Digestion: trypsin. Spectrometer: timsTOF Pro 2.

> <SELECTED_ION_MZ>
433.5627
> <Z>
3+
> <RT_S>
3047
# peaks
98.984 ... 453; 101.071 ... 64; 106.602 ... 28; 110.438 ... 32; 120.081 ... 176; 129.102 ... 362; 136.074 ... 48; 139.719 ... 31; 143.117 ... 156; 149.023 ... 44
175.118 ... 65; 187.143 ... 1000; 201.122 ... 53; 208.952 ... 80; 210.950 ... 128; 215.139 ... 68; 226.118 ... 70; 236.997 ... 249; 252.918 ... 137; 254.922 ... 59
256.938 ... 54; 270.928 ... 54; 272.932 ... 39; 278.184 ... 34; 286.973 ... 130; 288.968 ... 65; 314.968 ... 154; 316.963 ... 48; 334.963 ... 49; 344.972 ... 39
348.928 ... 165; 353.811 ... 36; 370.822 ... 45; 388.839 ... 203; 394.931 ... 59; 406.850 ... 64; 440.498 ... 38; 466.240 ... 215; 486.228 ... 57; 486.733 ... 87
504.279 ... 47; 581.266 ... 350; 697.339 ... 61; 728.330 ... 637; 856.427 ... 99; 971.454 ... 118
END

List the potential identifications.
- TIIDKFDGFSR, probability 0.99

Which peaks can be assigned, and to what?
a2 (187.143); y6 (728.330); y5 (581.266); y4 (466.240); immonium F (120.081); y8 (971.454); y7 (856.427); b2 (215.139); y1 (175.118); y8(2+) (486.228); int IDKF (504.279)

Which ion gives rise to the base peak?
Peak m/z 187.143 -> a2: the first 2 residues (TI), charge 1+, minus CO.

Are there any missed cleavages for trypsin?
1 left uncut: after K5.

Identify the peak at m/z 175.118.
At m/z 175.118: y1, corresponding to the last residue (R), charge 1+.

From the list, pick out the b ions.
b2.